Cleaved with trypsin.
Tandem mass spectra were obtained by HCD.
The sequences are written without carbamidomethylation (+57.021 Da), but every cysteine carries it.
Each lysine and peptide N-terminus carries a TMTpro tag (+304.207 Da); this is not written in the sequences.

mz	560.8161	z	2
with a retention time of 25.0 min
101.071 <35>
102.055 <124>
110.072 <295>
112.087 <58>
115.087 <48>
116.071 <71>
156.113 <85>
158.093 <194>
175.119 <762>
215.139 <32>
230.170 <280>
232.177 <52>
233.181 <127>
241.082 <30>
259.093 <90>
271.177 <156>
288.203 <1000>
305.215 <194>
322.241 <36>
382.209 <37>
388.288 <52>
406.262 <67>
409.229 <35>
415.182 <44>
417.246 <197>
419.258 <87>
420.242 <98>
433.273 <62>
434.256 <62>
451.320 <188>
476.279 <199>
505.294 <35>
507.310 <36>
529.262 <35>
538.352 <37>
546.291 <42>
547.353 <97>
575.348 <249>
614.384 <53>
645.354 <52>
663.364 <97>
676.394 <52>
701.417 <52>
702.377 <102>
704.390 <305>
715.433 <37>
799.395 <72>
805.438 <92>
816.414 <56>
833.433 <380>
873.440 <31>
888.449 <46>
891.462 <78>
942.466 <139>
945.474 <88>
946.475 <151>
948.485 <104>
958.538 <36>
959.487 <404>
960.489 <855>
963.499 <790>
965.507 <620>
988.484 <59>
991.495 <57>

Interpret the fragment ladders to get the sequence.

The precursor ion at m/z 560.8161 carries charge 2+, so its neutral mass is 1119.618 Da.

y ions: C-terminus first, starting mass water plus a proton (19.018):
y1 175.119: +156.101 = R
y2 288.203: +113.084 = L/I
y3 417.246: +129.043 = E
y4 546.291: +129.045 = E
y5 645.354: +99.063 = V
y6 702.377: +57.023 = G
Between the last y ion and the whole peptide (MH+): 418.25 = N with the terminal +304.21

The b series is read from the N-terminus and starts from a proton (1.007):
b1 419.258: +418.251 = N with the terminal +304.21
b2 476.279: +57.021 = G
b3 575.348: +99.069 = V
b4 704.390: +129.042 = E
b5 833.433: +129.043 = E
Subtract the last b ion from the whole peptide (MH+, less water): 269.18 = perhaps L/I + R (order unknown)

The peptide that matches is NGVEEIR, with a calculated mass of 1119.621 Da. The mass differences alone cannot distinguish L from I.

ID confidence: very strong
Peak labels:
- 102.06: imm(E)
- 112.09: imm(R-NH3)
- 158.09: y_1-NH3+
- 175.12: y_1+
- 271.18: y_2-NH3+
- 288.20: y_2+
- 305.22: whole tag
- 415.18: int(GVEE)
- 417.25: y_3+
- 419.26: b_1+
- 476.28: b_2+
- 529.26: y_4-NH3+
- 546.29: y_4+
- 547.35: a_3+
- 575.35: b_3+
- 645.35: y_5+
- 676.39: a_4+
- 702.38: y_6+
- 704.39: b_4+
- 805.44: a_5+
- 816.41: b_5-NH3+
- 833.43: b_5+